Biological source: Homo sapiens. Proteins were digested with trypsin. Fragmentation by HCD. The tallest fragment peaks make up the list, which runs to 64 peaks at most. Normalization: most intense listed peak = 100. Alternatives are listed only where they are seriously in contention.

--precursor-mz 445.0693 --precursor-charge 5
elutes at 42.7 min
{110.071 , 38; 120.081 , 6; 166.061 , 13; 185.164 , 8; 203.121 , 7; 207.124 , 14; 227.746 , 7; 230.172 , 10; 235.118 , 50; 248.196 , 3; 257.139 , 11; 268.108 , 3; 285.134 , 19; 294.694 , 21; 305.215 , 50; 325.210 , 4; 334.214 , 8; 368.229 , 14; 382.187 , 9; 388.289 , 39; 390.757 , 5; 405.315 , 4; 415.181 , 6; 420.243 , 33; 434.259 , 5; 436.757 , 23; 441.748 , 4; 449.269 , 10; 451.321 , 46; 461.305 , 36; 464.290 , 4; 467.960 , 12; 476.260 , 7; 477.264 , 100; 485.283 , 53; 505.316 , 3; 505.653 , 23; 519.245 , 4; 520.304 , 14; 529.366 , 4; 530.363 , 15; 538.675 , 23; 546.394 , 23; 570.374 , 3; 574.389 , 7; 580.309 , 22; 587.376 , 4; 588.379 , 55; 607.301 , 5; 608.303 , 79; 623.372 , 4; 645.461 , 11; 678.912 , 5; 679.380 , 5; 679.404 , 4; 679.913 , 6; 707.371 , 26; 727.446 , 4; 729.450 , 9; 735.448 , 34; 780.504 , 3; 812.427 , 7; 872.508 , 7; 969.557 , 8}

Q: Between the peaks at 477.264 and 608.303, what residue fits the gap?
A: Gap of 131.039 observed, consistent with residue mass 131.040 for methionine (M).

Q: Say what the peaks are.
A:
m/z 110.07: imm. H
m/z 120.08: imm. F
m/z 207.12: int PH-CO
m/z 235.12: int PH
m/z 257.14: int HF-CO
m/z 285.13: int HF
m/z 294.69: y2++
m/z 305.22: cleaved tag
m/z 368.23: y3++
m/z 382.19: int PHF
m/z 420.24: b1+
m/z 436.76: y4++
m/z 449.27: a2+
m/z 451.32: y1+
m/z 467.96: y6+++
m/z 477.26: b2+
m/z 485.28: y5++
m/z 505.65: y7+++
m/z 519.25: int PHFH
m/z 530.36: int K(tmtpro)P
m/z 538.68: y8+++
m/z 546.39: int LK(tmtpro)
m/z 580.31: a3+
m/z 588.38: y2+
m/z 608.30: b3+
m/z 645.46: int VLK(tmtpro)
m/z 679.38: a4+
m/z 707.37: b4+
m/z 735.45: y3+
m/z 780.50: int LK(tmtpro)PH
m/z 872.51: y4+
m/z 969.56: y5+

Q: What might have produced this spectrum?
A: (tmtpro)-N(deam)GMVLK(tmtpro)PHFHK(tmtpro)
Est. probability: 99%

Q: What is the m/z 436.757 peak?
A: The peak at m/z 436.757 is y4++: the last 4 residues (HFHK), charge 2+.